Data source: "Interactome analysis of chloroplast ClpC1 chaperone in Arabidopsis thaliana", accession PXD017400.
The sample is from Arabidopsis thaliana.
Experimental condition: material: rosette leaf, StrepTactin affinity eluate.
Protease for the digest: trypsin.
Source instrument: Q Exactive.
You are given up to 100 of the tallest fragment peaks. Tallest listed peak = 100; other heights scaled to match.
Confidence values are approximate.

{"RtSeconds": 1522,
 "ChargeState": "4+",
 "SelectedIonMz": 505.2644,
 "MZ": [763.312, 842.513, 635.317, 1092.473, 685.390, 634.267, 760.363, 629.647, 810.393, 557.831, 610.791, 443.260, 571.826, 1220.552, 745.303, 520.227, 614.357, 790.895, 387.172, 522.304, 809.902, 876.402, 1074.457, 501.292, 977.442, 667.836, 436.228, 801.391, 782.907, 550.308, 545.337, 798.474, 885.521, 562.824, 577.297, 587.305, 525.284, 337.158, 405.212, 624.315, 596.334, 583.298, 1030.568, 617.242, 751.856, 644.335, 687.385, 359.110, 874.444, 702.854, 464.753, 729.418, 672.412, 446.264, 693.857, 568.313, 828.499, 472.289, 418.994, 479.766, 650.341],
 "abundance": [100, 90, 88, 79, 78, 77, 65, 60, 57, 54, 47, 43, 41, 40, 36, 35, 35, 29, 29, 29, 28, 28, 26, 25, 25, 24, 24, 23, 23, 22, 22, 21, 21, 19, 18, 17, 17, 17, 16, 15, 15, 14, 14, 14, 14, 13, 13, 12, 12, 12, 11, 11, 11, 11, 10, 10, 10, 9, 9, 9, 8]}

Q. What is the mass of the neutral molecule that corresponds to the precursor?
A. It comes to 2017.028 Da, via (m/z − 1.00728) × 4.

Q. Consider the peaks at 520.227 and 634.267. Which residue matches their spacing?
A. A gap of 114.040 fits asparagine (N), residue mass 114.043.

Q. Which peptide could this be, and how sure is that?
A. LASKVDAIKDTLENDEEK
Reliability: 0.99

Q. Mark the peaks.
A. 520.227 y4+, 562.824 b11-H2O++, 571.826 b11++, 596.334 b6-H2O+, 610.791 y10++, 614.357 b6+, 617.242 y5-NH3+, 634.267 y5+, 685.390 b7+, 702.854 y12++, 745.303 y6-H2O+, 751.856 y13-NH3++, 760.363 y13++, 763.312 y6+, 798.474 b8+, 801.391 y14-NH3++, 809.902 y14++, 876.402 y7+, 977.442 y8+, 1074.457 y9-H2O+, 1092.473 y9+, 1220.552 y10+

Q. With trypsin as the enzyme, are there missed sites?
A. Yes; the enzyme missed 2, after K4 and K9.

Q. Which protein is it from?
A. Chaperonin 60 subunit beta 2, chloroplastic (CPN60B2, Q9LJE4), residues 472 to 489; it is shared, with other genes numbering 2.